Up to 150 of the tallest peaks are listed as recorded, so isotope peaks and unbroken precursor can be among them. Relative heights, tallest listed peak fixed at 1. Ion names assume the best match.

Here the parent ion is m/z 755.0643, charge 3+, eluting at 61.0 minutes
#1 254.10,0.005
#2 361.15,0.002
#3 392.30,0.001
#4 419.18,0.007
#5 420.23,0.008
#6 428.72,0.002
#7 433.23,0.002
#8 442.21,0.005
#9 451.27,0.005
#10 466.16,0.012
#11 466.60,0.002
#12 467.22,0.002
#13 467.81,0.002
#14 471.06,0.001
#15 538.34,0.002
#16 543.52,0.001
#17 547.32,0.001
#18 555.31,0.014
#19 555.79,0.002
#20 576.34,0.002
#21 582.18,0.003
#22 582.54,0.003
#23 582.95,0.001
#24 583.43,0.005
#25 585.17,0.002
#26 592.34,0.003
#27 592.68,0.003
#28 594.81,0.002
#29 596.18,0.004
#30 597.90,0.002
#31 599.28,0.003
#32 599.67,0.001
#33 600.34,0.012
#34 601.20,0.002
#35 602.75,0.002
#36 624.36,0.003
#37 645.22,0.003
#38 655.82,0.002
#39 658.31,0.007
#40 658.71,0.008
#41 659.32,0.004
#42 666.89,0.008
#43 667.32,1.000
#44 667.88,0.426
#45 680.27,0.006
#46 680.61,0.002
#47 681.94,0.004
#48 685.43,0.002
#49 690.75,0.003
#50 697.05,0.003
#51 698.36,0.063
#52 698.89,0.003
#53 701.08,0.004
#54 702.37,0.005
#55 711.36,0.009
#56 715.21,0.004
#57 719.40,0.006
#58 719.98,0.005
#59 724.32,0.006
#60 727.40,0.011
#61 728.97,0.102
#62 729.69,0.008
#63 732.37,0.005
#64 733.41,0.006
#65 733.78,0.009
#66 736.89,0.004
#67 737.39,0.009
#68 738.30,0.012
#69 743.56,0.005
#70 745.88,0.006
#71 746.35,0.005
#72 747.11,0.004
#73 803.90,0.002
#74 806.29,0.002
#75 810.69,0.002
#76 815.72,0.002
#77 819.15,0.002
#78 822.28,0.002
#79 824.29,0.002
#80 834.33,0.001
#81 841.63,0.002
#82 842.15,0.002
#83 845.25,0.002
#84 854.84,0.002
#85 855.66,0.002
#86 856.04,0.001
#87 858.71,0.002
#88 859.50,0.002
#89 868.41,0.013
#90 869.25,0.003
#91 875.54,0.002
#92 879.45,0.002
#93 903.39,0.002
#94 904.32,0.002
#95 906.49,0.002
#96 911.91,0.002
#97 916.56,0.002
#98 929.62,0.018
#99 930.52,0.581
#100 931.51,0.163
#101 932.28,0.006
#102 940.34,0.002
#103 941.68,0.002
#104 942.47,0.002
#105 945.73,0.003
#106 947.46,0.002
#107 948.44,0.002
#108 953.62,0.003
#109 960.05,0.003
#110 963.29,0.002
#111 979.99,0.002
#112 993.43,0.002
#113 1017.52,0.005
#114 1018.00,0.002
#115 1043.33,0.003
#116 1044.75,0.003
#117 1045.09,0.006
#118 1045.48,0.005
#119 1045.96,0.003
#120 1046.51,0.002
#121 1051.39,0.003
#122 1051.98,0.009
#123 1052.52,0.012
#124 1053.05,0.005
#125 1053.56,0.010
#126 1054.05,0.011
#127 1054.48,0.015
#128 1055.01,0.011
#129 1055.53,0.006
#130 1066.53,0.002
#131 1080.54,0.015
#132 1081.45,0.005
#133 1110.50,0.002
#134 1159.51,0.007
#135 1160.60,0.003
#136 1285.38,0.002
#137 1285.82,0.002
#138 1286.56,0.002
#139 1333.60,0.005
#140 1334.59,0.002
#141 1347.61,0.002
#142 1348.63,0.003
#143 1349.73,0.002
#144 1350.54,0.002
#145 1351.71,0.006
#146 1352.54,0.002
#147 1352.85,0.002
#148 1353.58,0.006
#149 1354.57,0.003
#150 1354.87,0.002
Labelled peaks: 667.32: y12++, 698.36: b9++, 930.52: b5, 931.51: b5 isotope
What it could be: {"[TMTpro]-HIFIDPRPDAATSYAER": "probable"}
Formula: C95[13C]7H156N26[15N]2O30 | Matched intensity: 62% | Bond coverage: 2 of 16 | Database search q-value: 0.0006 | Protein match: NAD-specific glutamate dehydrogenase, large form (KY5_3163c, A0A291Q8Z4) | Protein positions: 1045-1061 | Taxon: Streptomyces formicae | Measured neutral mass: 2262.171 Da

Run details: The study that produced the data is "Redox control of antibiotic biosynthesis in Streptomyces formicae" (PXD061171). Organism: Streptomyces formicae. Conditions of this sample: material: whole-cell biomass; medium: SFM agar; time: 5 days growth. Proteins were subjected to digestion with trypsin. The instrument was Orbitrap Eclipse, and the fragmentation method was CID. Fragment masses are of low resolution, good to about 0.5 m/z.